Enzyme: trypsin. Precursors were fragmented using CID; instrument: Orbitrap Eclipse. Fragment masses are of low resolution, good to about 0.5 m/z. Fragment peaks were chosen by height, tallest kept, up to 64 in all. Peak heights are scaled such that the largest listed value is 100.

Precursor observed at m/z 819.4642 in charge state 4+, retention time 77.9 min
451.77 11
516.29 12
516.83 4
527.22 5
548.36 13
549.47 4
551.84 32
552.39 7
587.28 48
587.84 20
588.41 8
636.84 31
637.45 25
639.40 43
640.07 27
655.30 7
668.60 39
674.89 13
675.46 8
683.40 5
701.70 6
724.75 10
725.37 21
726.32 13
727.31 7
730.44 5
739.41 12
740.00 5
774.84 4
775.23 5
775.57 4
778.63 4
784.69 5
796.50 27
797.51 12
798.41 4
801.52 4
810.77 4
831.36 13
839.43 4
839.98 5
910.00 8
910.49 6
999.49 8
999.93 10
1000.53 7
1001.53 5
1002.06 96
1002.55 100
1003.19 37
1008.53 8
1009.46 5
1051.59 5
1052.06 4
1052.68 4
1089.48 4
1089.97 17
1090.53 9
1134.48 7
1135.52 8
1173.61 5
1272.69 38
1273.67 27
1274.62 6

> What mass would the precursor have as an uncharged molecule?
3273.828 Da, calculated as (m/z − 1.00728) × 4.

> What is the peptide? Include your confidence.
(tmtpro)-VAEQVAEAAVPEVEAEAPAEK(tmtpro)PK(tmtpro) - 0.99

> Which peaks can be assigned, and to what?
{"y(13)++": 1002.55, "y(6)++": 639.40, "y(13)+++": 668.60, "b(10) or y(19)++": 1272.69, "b(8)++": 551.84, "b(10)++": 636.84, "y(15)+++": 725.37, "b(5)": 831.36, "y(7)++": 674.89, "y(2)": 548.36, "b(7)++": 516.29, "y(8)++": 739.41, "b(6)++": 451.77, "b(17)++": 999.93, "y(14)++": 1051.59, "b(9)": 1173.61, "y(2) iso1": 549.47}

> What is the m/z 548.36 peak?
At m/z 548.36: y(2), corresponding to the last 2 residues (PK), charge 1+.

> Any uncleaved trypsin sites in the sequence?
The peptide contains none.